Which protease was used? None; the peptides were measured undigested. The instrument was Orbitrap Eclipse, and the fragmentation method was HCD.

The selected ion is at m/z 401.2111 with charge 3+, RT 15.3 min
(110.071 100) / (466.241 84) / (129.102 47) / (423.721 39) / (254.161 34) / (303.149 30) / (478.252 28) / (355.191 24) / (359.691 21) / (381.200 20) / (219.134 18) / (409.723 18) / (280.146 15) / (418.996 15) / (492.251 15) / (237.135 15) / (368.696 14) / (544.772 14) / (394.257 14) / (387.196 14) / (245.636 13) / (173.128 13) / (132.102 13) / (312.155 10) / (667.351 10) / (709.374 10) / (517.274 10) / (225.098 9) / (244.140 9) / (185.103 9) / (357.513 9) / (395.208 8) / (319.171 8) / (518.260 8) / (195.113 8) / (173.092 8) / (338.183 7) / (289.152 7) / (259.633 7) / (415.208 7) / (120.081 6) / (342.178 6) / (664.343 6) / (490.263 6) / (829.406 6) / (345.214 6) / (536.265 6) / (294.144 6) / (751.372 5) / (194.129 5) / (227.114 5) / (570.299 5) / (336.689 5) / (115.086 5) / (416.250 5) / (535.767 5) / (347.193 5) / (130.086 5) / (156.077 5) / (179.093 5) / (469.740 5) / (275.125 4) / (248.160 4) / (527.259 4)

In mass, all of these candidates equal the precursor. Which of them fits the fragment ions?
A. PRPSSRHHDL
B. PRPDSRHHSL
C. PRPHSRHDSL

Select B (PRPDSRHHSL).

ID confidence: firm
Matched peaks: 110.07 -> immonium H; 466.24 -> b4; 423.72 -> b7++; 254.16 -> b2; 355.19 -> b6++; 359.69 -> y6-H2O++; 381.20 -> int(SRH); 219.13 -> y2; 492.25 -> b8++; 237.14 -> b2-NH3; 368.70 -> y6++; 132.10 -> y1; 709.37 -> b6; 225.10 -> int(HS); 244.14 -> int(SR); 395.21 -> precursor-H2O+++; 518.26 -> int(SRHH); 338.18 -> y3-H2O; 415.21 -> b7-NH3++; 829.41 -> b7-NH3; 536.27 -> b9++ isotope; 535.77 -> b9++; 275.13 -> int(HH)